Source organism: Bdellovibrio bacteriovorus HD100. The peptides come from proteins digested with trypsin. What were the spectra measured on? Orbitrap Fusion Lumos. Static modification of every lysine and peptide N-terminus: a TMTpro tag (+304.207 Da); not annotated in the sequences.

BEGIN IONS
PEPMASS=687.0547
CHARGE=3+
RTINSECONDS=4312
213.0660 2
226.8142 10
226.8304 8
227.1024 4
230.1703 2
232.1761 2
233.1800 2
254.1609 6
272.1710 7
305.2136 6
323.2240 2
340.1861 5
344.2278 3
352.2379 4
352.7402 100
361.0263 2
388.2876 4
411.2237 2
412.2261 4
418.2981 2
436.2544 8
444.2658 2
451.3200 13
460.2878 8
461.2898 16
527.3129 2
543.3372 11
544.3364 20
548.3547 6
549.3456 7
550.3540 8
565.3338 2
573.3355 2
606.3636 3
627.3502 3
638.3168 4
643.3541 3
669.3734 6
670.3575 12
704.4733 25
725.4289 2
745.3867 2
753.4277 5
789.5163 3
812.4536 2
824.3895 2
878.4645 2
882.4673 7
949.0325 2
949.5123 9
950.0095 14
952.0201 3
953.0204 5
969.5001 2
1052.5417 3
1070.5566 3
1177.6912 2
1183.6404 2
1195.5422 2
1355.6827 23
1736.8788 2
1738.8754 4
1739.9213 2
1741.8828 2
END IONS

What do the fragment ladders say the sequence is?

The precursor's neutral mass is 2058.142 Da, given m/z 687.0547 and charge 3+.

y ladder from the C-terminus, baseline water + proton = 19.018:
y1 451.3200: +432.3022 = K(+304.21)
y3 704.4733: +253.1533 = tentatively P + R, order unknown
y(n) 1177.6912: +473.2179 = unidentified residues
Remaining mass between the last y ion and MH+: 881.46 = unidentified residues

From a start of one proton (1.007), the b ions read from the N-terminal end:
b1 436.2544: +435.2471 = M with the terminal +304.21
b2 549.3456: +113.0912 = L/I
b3 606.3636: +57.0180 = G
b4 753.4277: +147.0641 = F
b5 882.4673: +129.0396 = E
b6 969.5001: +87.0328 = S
b7 1070.5566: +101.0565 = T
b8 1183.6404: +113.0838 = L/I
b10 1355.6827: +172.0423 = tentatively D + G, order unknown
MH+ minus water minus the last b ion: 685.46 = unidentified residues

Partial sequence: MLGFESTL<gap 172.0423><gap 253.1533>K. Any L could be I.

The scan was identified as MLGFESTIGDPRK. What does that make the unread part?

GD weighs 172.048, for the gap of 172.0423.
PR weighs 253.154, for the gap of 253.1533.
Total: 2058.143 Da calculated, 2058.142 Da from the precursor.

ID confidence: 99%
Peak annotations: 254.1609 internal-PR | 305.2136 tag ion | 344.2278 y3-NH3(2+) | 352.7402 y3(2+) | 436.2544 b1 | 451.3200 y1 | 549.3456 b2 | 606.3636 b3 | 704.4733 y3 | 725.4289 a4 | 753.4277 b4 | 812.4536 y12(2+) | 882.4673 b5 | 969.5001 b6 | 1052.5417 b7-H2O | 1070.5566 b7 | 1177.6912 y8 | 1183.6404 b8 | 1355.6827 b10